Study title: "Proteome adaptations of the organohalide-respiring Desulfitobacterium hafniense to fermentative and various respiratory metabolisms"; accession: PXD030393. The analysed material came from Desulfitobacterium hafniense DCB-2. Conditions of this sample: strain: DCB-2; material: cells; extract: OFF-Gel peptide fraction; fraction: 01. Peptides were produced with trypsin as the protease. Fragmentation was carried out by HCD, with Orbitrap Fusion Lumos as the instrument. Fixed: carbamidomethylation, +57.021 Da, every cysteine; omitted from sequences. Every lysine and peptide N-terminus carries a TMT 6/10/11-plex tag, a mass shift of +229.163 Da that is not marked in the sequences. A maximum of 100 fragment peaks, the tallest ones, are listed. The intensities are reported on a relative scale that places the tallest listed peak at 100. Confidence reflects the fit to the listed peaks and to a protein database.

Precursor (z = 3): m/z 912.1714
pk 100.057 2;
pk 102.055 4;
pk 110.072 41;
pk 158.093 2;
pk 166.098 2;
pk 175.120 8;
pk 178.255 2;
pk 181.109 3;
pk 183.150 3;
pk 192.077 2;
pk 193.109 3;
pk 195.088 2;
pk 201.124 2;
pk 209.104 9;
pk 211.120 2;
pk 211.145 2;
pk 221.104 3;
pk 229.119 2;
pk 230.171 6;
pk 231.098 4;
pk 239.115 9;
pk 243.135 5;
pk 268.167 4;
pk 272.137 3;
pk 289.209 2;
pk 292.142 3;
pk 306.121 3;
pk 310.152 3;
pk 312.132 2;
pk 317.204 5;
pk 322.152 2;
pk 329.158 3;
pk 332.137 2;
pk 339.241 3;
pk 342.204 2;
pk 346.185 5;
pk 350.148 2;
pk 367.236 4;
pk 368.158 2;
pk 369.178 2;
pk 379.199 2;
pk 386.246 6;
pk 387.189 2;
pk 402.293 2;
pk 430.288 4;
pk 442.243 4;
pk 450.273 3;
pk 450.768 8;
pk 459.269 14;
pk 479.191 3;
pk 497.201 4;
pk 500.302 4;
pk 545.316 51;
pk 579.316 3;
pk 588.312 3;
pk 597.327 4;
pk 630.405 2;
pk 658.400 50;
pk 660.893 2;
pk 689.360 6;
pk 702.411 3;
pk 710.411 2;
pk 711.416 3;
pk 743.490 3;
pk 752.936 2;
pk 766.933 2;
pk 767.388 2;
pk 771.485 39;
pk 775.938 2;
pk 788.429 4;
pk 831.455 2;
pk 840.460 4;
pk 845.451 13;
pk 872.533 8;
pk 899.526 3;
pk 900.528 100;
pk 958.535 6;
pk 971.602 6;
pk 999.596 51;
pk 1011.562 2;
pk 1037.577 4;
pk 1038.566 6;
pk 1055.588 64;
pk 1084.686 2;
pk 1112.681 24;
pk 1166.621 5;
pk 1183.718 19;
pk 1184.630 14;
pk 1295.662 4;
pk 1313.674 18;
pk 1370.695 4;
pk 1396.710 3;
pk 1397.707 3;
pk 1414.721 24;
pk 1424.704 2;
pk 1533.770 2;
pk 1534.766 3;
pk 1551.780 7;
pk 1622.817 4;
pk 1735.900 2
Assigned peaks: 175.12 -> y_1 +R; 346.19 -> y_3 +GN; 459.27 -> y_4 +I; 588.31 -> y_5 +E; 689.36 -> y_6 +T; 788.43 -> y_7 +V; 845.45 -> y_8 +G; 958.54 -> y_9 +L; 1055.59 -> y_10 +P; 1184.63 -> y_11 +E; 1313.67 -> y_12 +E; 1414.72 -> y_13 +T; 1551.78 -> y_14 +H; 1622.82 -> y_15 +A; 1735.90 -> y_16 +L; 317.20 -> b_1 +S; 430.29 -> b_2 +L; 545.32 -> b_3 +D; 658.40 -> b_4 +I; 771.49 -> b_5 +L; 900.53 -> b_6 +E; 999.60 -> b_7 +V; 1112.68 -> b_8 +L; 1183.72 -> b_9 +A; 660.89 -> b_10^2 +H; 711.42 -> b_11^2 +T; 775.94 -> b_12^2 +E; 840.46 -> b_13^2 +E; 158.09 -> y_1-NH3; 272.14 -> y_2-NH3; 329.16 -> y_3-NH3; 442.24 -> y_4-NH3; 1037.58 -> y_10-H2O; 1038.57 -> y_10-NH3; 1166.62 -> y_11-H2O; 1295.66 -> y_12-H2O; 1396.71 -> y_13-H2O; 1397.71 -> y_13-NH3; 1533.77 -> y_14-H2O; 1534.77 -> y_14-NH3; 767.39 -> y_14-H2O^2; 702.41 -> b_11-H2O^2; 766.93 -> b_12-H2O^2; 831.46 -> b_13-H2O^2; 289.21 -> a_1; 402.29 -> a_2; 630.41 -> a_4; 743.49 -> a_5; 872.53 -> a_6; 971.60 -> a_7; 1084.69 -> a_8; 181.11 -> int(AH-CO); 183.15 -> int(PL-CO); 201.12 -> int(VT); 209.10 -> int(AH); 211.12 -> int(HT-CO); 211.15 -> int(PL); 221.10 -> int(HT-H2O); 229.12 -> int(LD); 231.10 -> int(TE); 239.12 -> int(HT); 243.14 -> int(LE); 268.17 -> int(PLG); 292.14 -> int(AHT-H2O); 310.15 -> int(AHT); 342.20 -> int(LDI); 350.15 -> int(HTE-H2O); 367.24 -> int(PLGV); 368.16 -> int(HTE); 387.19 -> int(GVTE); 497.20 -> int(HTEE); 597.33 -> int(PLGVTE); 102.06 -> imm E; 110.07 -> imm H; 230.17 -> tag ion
ID: SLDILEVLAHTEEPLGVTEIGNR, very strong
Modified residues: only the fixed ones; Calculated monoisotopic mass: 2733.4752 Da; Share of listed intensity explained: 91%; Bond coverage: 21 of 22; Stretches of unproven order: G21-N22